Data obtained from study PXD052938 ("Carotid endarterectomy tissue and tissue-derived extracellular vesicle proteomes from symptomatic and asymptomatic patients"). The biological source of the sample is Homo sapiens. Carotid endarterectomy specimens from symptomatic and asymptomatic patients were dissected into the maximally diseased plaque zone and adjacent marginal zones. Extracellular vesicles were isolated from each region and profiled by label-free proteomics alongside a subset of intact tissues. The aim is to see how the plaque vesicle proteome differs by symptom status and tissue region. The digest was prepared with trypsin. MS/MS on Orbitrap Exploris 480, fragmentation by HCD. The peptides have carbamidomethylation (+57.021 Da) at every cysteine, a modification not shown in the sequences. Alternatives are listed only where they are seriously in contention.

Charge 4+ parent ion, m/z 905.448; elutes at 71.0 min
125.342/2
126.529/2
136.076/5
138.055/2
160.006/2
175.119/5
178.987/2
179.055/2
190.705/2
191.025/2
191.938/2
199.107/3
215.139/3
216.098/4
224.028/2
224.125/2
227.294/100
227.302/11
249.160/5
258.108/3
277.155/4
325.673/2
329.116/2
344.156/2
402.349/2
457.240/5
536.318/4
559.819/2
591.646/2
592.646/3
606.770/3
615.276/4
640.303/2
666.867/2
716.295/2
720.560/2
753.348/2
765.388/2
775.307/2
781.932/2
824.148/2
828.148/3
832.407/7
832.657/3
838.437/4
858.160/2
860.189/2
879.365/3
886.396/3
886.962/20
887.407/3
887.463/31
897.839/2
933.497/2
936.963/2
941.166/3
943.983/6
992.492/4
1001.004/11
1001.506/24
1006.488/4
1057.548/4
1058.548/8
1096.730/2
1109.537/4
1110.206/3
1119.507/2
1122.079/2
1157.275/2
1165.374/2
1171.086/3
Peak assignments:
* 175.119 = y1+
* 536.318 = y4+
* 559.819 = y9++
* 666.867 = y11++
* 838.437 = y14++
* 886.962 = y15++
* 591.646 = y15+++
* 943.983 = y16++
* 1001.004 = y17++
* 1057.548 = y18++
* 277.155 = b2+
* 992.492 = y17-NH3++
* 249.160 = a2+
* 344.156 = TNQ internal
* 457.240 = LTNQ internal
* 716.295 = PEIM[+15.9949]ND internal
* 136.076 = Imm-Y
* 887.463 = y15++ isotope
* 1001.506 = y17++ isotope
Assignment: YLPEIM[+15.9949]NDGLTNQINNPEVDVDITRPDTFIR 0.90
Modified residues: oxidation on M6; Chemical formula: C157H248N42O54S; Intensity explained: 37%; Bonds covered: 10 of 30; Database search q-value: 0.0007; From protein: Glypican-6 (GPC6, Q9Y625); Protein positions: 431-461; Stretches of unproven order: Y1-L2, P3-Q13, E18-D20, V21-D22, I23-D27, T28-I30